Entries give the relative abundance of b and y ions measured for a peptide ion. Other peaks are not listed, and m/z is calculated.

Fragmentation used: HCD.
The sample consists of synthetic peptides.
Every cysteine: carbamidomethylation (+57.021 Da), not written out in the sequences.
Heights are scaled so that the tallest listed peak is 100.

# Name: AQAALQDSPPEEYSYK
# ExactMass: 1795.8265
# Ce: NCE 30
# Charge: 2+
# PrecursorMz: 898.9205
M/Z;Abundance;Ion
136.07;5;immonium Y
147.11;8;y1
200.10;50;b2
271.14;70;b3
310.18;7;y2
342.18;39;b4
397.21;15;y3
455.26;22;b5
560.27;21;y4
583.32;4;b6
689.31;10;y5
915.41;18;y7
1012.46;100;y8
1099.49;58;y9
1214.52;52;y10
1342.58;38;y11
1455.66;29;y12
1526.70;11;y13
1597.74;9;y14
$$$$

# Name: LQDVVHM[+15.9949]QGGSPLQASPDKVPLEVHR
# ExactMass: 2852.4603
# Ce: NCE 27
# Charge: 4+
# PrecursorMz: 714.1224
M/Z;Abundance;Ion
175.12;3;y1
242.15;37;b2
312.18;1;y2
346.69;1;b6 2+
357.18;8;b3
375.72;6;y6 2+
411.25;3;y3
420.21;1;b7 2+
425.25;1;y7 2+
426.24;1;y11 3+
456.25;3;b4
484.24;2;b8 2+
489.30;2;y8 2+
512.75;1;b9 2+
540.29;2;y4
555.31;1;b5
562.65;8;y15 3+
584.77;3;b11 2+
595.34;9;y10 2+
633.30;2;b12 2+
638.85;7;y11 2+
653.37;1;y5
674.37;8;y12 2+
689.84;2;b13 2+
692.37;2;b6
702.02;1;b20 3+
721.37;3;y20 3+
734.37;1;b21 3+
738.40;8;y13 2+
750.43;20;y6
753.87;1;b14 2+
767.06;14;y21 3+
789.39;1;b15 2+
794.94;2;y14 2+
800.08;10;y22 3+
832.91;1;b16 2+
833.10;10;y23 3+
839.41;1;b7
843.47;11;y15 2+
849.49;3;y7
871.45;100;y24 3+
881.43;1;b17 2+
886.99;1;y16 2+
893.79;1;b25 3+
914.13;19;y25 3+
944.01;7;y18 2+
967.47;1;b8
977.59;1;y8
1008.04;4;y19 2+
1052.53;1;b20 2+
1081.55;3;y20 2+
1150.08;1;y21 2+
1168.54;4;b11
1189.67;3;y10
1265.59;1;b12
1276.70;1;y11
1347.74;1;y12
1378.68;1;b13
$$$$

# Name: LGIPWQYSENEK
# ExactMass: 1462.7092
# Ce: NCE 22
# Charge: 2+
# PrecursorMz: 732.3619
M/Z;Abundance;Ion
147.11;1;y1
171.11;1;b2
276.16;1;y2
284.20;5;b3
381.25;1;b4
390.20;1;y3
519.24;1;y4
542.24;1;y8 2+
567.33;1;b5
590.77;100;y9 2+
606.27;2;y5
647.31;6;y10 2+
675.82;1;y11 2+
695.39;1;b6
769.34;4;y6
858.45;1;b7
897.39;3;y7
945.48;1;b8
1074.53;1;b9
1083.47;2;y8
1180.53;18;y9
1188.57;1;b10
1293.61;1;y10
1317.61;1;b11
1350.63;1;y11
$$$$

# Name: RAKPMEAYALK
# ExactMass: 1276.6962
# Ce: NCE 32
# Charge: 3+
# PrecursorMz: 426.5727
M/Z;Abundance;Ion
147.11;100;y1
227.15;17;b4 2+
228.15;19;b2
247.65;1;y4 2+
260.20;36;y2
283.17;2;y5 2+
292.67;4;b5 2+
331.23;25;y3
356.24;65;b3
357.19;13;b6 2+
392.71;52;b7 2+
453.29;2;b4
461.74;9;y8 2+
474.24;44;b8 2+
494.30;24;y4
509.76;24;b9 2+
525.79;2;y9 2+
565.33;32;y5
584.33;9;b5
694.38;30;y6
713.38;12;b6
784.41;19;b7
825.42;13;y7
922.47;3;y8
947.48;6;b8
1018.51;19;b9
$$$$